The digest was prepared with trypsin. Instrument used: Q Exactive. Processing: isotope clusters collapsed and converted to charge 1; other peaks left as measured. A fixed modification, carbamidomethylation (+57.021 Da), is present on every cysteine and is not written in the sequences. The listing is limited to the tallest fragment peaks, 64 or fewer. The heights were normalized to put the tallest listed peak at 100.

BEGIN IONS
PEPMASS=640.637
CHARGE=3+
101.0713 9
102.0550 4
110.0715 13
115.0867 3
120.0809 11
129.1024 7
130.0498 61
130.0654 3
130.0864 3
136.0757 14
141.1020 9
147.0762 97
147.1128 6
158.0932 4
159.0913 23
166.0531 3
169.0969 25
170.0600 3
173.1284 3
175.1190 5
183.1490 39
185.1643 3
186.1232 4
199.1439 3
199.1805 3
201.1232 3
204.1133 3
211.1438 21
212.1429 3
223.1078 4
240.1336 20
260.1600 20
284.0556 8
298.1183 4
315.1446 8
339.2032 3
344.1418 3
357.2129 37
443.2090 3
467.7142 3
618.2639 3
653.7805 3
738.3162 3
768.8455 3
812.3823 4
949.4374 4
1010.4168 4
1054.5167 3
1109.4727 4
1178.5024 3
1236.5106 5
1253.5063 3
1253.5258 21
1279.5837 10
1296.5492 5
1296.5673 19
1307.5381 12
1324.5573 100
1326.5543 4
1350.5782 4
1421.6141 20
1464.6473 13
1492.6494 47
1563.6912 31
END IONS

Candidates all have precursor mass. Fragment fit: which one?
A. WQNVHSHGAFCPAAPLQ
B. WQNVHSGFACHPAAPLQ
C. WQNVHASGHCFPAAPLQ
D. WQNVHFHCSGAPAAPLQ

Final answer: D, WQNVHFHCSGAPAAPLQ. b and y ions matched to peaks: 8 for A, 8 for B, 8 for C and 12 for D.

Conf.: very strong
Peaks accounted for: 147.0762 is y1, 260.1600 is y2, 357.2129 is y3, 315.1446 is b2, 812.3823 is b6, 949.4374 is b7, 1109.4727 is b8, 1253.5258 is b10, 1324.5573 is b11, 1421.6141 is b12, 1492.6494 is b13, 1563.6912 is b14, 130.0498 is y1-NH3, 339.2032 is y3-H2O, 298.1183 is b2-NH3, 1178.5024 is b9-H2O, 618.2639 is b10-H2O^2, 1307.5381 is b11-NH3, 653.7805 is b11-H2O^2, 738.3162 is b13-NH3^2, 1296.5673 is a11, 1464.6473 is a13, 141.1020 is int(AP-CO), 169.0969 is int(AP), 183.1490 is int(PL-CO), 211.1438 is int(PL), 240.1336 is int(APA), 101.0713 is immonium Q, 110.0715 is immonium H, 120.0809 is immonium F, 159.0913 is immonium W